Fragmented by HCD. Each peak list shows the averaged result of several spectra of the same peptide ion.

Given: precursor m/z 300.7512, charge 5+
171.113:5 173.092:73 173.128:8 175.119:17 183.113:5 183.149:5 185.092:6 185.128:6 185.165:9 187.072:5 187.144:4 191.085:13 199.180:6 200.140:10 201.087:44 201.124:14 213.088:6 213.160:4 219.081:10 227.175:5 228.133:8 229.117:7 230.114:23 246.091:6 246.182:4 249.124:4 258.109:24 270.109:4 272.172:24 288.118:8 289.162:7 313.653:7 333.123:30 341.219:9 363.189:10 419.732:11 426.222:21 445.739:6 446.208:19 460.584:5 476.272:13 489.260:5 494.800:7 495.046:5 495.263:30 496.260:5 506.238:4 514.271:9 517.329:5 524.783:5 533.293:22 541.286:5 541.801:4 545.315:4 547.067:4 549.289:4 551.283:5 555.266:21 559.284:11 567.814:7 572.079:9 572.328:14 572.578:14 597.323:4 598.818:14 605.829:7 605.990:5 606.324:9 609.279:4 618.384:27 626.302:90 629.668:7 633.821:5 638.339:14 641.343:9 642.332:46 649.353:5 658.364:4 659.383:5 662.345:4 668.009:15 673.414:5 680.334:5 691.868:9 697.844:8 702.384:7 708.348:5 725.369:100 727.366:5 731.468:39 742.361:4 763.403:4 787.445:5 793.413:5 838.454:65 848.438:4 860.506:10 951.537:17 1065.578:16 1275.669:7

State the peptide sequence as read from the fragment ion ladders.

Taking the precursor at m/z 300.7512 with its charge of 5+, we get a neutral mass of 1498.720 Da.

y ions: C-terminus first, starting mass water plus a proton (19.018):
y1 175.119: +156.101 = R
y2 289.162: +114.043 = N
y3 426.222: +137.060 = H
y4 555.266: +129.044 = E
y5 626.302: +71.036 = A
y6 725.369: +99.067 = V
y7 838.454: +113.085 = L/I
y8 951.537: +113.083 = L/I
y9 1065.578: +114.041 = N
Spacing between the final y ion and MH+: 434.15 = unidentified residues

In the b series, reading runs from the N-terminus and begins at a proton (1.007):
b2 201.087: +200.080 = a gap, perhaps A + E, or C + P
b3 288.118: +87.031 = S

Between the cleavages of b 288.118 and y 1065.578, by the precursor mass: 147.04 = M(+15.99)

That gives <200.080>SM[+15.9949]NLLVAEHNR; these steps do not settle the rest. Any L could be I.

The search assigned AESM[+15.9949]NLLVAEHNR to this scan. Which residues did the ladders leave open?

AE accounts for the 200.080 gap (calc. 200.080).
Calculated mass 1498.720 Da; observed 1498.720 Da.

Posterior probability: 99%
Fragment ions: 171.113 [int VA], 173.092 [a2], 175.119 [y1], 185.165 [int LV-CO], 199.180 [int LL-CO], 200.140 [int NL-CO], 201.087 [b2], 213.160 [int LV], 227.175 [int LL], 228.133 [int NL], 270.109 [b3-H2O], 288.118 [b3], 289.162 [y2], 313.653 [y5^2+], 341.219 [int NLL], 363.189 [y6^2+], 419.732 [y7^2+], 426.222 [y3], 476.272 [y8^2+], 524.783 [y9-NH3^2+], 533.293 [y9^2+], 555.266 [y4], 609.279 [y5-NH3], 626.302 [y5], 708.348 [y6-NH3], 725.369 [y6], 838.454 [y7], 951.537 [y8], 1065.578 [y9]